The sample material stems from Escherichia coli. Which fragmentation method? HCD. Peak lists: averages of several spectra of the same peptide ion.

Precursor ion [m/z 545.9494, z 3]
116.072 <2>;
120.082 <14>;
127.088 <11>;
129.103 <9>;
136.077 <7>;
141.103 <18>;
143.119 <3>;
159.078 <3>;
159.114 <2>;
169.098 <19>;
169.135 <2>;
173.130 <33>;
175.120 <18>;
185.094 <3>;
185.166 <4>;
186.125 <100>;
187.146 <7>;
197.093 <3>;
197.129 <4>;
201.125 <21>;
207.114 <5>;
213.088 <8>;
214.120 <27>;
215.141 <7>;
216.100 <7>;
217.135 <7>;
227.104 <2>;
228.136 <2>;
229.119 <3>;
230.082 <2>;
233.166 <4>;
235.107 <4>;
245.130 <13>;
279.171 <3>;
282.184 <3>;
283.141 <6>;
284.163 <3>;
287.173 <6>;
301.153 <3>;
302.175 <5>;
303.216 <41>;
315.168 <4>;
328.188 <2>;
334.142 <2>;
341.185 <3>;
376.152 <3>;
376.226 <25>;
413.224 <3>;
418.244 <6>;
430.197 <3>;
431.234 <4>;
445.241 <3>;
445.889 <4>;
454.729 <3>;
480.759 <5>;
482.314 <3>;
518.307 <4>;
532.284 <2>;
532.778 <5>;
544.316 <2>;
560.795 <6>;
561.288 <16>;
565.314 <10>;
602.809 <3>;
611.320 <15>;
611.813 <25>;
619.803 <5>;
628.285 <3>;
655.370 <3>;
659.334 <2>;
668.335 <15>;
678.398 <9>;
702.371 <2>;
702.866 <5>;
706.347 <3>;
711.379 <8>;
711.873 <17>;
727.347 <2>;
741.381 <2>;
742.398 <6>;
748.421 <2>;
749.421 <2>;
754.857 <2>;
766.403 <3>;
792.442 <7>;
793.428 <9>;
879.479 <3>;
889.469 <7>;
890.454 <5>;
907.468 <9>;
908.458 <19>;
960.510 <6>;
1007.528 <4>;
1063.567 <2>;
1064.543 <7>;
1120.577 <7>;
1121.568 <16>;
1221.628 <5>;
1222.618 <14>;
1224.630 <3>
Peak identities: 186.125 -> a2 | 303.216 -> y2 | 173.130 -> int. SL-CO | 214.120 -> b2 | 611.813 -> y11^2 | 201.125 -> int. SL | 908.458 -> y7 | 175.120 -> y1 | 711.873 -> y13^2 | 1121.568 -> y10 | 561.288 -> y10^2 | 611.320 -> b7-H2O | 120.082 -> immonium F | 1222.618 -> y11 | 565.314 -> y4 | 793.428 -> y6 | 678.398 -> y5 | 711.379 -> b8-NH3 | 187.146 -> int. LT-CO | 1064.543 -> y9 | 216.100 -> int. TGG | 215.141 -> int. LT | 283.141 -> b3-H2O | 418.244 -> y3 | 532.778 -> y9^2 | 702.866 -> y13-H2O^2 | 302.175 -> int. SLT | 1007.528 -> y8 | 197.129 -> int. LT-H2O | 315.168 -> int. TGGV | 159.078 -> int. TG | 602.809 -> y11-H2O^2 | 454.729 -> y7^2 | 301.153 -> b3 | 284.163 -> int. SLT-H2O | 229.119 -> int. N(deam)L | 197.093 -> b2-NH3
Suggested sequence: NVSLTGGVDN(deam)LFDKR - 99%
Modifications: deamidation on N10 | Theoretical neutral mass: 1634.8264 Da | Intensity explained: 61% | Bond coverage: 13 of 14 | Protein: Ferrienterobactin receptor (fepA, P05825) | Residues: 690-704 | Species: Escherichia coli | Stretches of unproven order: N1-V2